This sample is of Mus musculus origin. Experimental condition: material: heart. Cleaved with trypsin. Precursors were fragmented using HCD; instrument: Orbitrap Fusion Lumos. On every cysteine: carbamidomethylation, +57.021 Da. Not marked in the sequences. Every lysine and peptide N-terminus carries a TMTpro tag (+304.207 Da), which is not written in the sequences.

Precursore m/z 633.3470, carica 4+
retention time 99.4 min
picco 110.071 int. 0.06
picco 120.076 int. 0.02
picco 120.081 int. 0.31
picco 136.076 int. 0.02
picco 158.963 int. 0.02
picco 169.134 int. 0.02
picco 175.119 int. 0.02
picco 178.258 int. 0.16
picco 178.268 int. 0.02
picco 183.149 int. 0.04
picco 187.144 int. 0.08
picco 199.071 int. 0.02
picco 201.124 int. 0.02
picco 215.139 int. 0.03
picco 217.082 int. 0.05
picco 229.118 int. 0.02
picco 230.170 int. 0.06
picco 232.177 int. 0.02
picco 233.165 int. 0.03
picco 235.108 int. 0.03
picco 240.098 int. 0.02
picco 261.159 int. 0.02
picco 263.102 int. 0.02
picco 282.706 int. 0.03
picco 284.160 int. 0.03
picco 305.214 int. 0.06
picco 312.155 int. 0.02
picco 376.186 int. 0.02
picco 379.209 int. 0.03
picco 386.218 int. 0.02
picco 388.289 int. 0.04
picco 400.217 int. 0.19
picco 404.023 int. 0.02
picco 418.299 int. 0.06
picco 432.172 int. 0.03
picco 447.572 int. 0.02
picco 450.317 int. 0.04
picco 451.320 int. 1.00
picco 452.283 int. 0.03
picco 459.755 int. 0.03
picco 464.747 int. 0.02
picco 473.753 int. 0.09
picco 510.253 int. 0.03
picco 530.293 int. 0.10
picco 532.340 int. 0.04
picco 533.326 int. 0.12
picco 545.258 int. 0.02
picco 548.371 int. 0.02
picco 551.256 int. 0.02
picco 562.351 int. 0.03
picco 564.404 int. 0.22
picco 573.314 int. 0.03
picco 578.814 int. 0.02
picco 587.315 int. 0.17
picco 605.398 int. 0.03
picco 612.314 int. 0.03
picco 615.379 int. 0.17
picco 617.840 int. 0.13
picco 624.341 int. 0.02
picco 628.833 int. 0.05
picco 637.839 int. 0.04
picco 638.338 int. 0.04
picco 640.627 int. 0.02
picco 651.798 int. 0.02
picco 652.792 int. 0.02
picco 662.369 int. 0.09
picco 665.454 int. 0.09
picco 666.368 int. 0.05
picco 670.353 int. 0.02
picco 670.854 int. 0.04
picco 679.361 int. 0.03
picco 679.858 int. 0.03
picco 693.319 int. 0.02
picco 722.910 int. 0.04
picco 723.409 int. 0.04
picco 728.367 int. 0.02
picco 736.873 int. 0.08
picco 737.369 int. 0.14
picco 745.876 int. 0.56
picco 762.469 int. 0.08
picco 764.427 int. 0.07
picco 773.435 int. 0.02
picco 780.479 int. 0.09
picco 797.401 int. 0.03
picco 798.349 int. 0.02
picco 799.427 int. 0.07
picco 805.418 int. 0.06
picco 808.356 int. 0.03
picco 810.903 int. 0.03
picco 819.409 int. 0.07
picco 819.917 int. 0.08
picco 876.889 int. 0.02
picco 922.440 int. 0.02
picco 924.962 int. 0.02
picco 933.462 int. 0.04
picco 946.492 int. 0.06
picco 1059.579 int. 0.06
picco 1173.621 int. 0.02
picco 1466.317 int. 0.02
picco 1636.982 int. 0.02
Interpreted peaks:
- 451.32: y1 +K
- 564.40: y2 +I
- 282.71: y2^2+
- 665.45: y3 +T
- 780.48: y4 +D
- 418.30: b1 +L
- 533.33: b2 +N(+0.98)
- 662.37: b3 +E
- 799.43: b4 +H
- 400.22: b4^2+
- 946.49: b5 +F
- 473.75: b5^2+
- 1059.58: b6 +L
- 530.29: b6^2+
- 1173.62: b7 +N
- 587.32: b7^2+
- 637.84: b8^2+ +T
- 745.88: b10^2+ +TD
- 819.41: b11^2+ +F
- 933.46: b13^2+ +LD
- 762.47: y4-H2O
- 464.75: b5-H2O^2+
- 679.36: b9-H2O^2+
- 736.87: b10-H2O^2+
- 737.37: b10-NH3^2+
- 810.90: b11-NH3^2+
- 187.14: internal TI-CO
- 199.07: internal TD-H2O
- 201.12: internal LD-CO
- 215.14: internal TI
- 217.08: internal TD
- 229.12: internal LD
- 233.17: internal FL-CO
- 235.11: internal DF-CO
- 261.16: internal FL
- 263.10: internal DF
- 376.19: internal DFL
- 432.17: internal NTTD
- 110.07: immonium H
- 120.08: immonium F
- 305.21: tag ion
- 638.34: b8^2+ iso1
- 679.86: b9-H2O^2+ iso1
- 819.92: b11^2+ iso1
Sequence: LN(+0.98)EHFLNTTDFLDTIK (98%)
PTMs: deamidation on N2; Chemical formula: C103[13C]14H182N22[15N]4O35; Monoisotopic mass: 2529.3612 Da; Precursor error: -0.9 ppm; Share of listed intensity explained: 70%; Species: Mus musculus; Measured neutral mass: 2529.359 Da